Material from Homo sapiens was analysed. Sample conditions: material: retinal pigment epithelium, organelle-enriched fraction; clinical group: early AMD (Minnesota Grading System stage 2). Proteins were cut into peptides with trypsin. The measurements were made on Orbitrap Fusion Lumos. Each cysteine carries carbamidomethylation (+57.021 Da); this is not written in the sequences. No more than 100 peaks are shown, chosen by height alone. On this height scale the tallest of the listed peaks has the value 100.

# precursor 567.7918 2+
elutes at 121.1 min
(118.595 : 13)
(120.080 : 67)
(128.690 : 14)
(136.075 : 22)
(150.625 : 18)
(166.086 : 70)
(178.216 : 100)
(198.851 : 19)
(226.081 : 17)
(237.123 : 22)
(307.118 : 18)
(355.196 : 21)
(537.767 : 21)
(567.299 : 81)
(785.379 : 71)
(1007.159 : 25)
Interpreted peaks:
- 120.080: F immonium
- 166.086: y1
- 237.123: y2
- 355.196: b4
Sequences that fit: {"GPLSAKGTADAF": "75%"}
Observed mass: 1133.569 Da